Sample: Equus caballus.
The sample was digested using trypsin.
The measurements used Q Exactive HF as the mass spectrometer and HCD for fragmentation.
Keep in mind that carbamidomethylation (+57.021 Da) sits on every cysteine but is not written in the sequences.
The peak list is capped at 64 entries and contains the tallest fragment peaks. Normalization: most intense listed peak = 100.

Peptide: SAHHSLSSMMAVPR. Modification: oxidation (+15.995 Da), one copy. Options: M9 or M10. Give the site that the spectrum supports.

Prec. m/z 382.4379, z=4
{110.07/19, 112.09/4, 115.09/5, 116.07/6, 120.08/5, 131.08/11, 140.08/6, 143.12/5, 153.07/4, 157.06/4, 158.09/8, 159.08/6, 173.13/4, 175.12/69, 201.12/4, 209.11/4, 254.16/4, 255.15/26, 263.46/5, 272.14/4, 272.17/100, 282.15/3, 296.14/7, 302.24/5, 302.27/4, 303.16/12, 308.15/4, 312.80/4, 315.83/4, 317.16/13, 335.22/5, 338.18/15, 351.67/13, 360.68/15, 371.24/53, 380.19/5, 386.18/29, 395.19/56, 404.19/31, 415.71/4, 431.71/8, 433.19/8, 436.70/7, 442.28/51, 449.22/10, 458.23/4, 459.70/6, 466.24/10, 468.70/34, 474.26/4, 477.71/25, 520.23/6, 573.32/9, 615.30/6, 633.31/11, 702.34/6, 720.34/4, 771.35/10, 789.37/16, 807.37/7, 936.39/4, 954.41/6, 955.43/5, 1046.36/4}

Putting the modification on M9 matches b9^2+ at 477.71, y5 at 573.32 and b9 at 954.41; putting it on M10 does not. The residue carrying it is M9: SAHHSLSSM[+15.9949]MAVPR.

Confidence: 0.99
Peak annotations:
- 175.12: y1
- 272.17: y2
- 371.24: y3
- 442.28: y4
- 573.32: y5
- 159.08: b2
- 296.14: b3
- 433.19: b4
- 520.23: b5
- 633.31: b6
- 317.16: b6^2+
- 720.34: b7
- 360.68: b7^2+
- 807.37: b8
- 404.19: b8^2+
- 954.41: b9
- 477.71: b9^2+
- 158.09: y1-NH3
- 254.16: y2-H2O
- 255.15: y2-NH3
- 615.30: b6-H2O
- 308.15: b6-H2O^2+
- 702.34: b7-H2O
- 351.67: b7-H2O^2+
- 789.37: b8-H2O
- 395.19: b8-H2O^2+
- 936.39: b9-H2O
- 468.70: b9-H2O^2+
- 131.08: a2
- 173.13: int(SL-CO)
- 201.12: int(SL)
- 209.11: int(AH)
- 338.18: int(HSL)
- 110.07: immonium H
- 112.09: immonium R-NH3